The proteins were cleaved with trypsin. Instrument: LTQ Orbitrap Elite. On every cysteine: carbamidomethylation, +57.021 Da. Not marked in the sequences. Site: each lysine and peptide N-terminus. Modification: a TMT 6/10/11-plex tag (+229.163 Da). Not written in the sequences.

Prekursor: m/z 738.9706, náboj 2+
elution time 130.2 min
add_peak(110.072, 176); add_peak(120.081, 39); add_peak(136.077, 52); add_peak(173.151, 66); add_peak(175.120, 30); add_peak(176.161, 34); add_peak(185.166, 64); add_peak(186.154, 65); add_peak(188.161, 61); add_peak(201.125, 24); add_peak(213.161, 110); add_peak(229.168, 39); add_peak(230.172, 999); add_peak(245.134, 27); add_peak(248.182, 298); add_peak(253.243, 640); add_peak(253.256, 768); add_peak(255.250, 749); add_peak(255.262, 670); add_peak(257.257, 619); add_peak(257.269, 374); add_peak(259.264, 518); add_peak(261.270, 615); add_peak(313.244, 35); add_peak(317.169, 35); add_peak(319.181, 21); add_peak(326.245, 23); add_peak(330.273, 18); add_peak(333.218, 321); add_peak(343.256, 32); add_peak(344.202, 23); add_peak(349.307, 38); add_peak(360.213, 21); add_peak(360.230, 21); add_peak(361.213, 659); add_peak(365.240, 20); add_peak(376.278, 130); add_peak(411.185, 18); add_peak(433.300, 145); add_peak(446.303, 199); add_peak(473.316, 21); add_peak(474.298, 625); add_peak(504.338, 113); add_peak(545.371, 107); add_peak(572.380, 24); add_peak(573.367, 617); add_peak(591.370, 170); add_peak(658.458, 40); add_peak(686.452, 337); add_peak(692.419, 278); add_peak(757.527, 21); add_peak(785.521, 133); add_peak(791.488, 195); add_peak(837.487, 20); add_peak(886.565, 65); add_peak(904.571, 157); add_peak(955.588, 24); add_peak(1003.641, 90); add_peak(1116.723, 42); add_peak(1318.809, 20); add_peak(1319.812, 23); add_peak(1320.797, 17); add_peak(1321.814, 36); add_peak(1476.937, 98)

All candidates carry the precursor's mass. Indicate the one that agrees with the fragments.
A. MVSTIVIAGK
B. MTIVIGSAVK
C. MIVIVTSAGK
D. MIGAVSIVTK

The answer is C.

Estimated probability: 99%
Labelled peaks:
230.172 whole tag
361.213 b1+
474.298 b2+
573.367 b3+
686.452 b4+
333.218 a1+
692.419 y5+
446.303 a2+
791.488 y6+
591.370 y4+
904.571 y7+
433.300 y2+
785.521 b5+
376.278 y1+
504.338 y3+
545.371 a3+
1476.937 parent+
1003.641 y8+
886.565 b6+
1116.723 y9+
658.458 a4+
955.588 b7-H2O+
326.245 internal IVI
757.527 a5+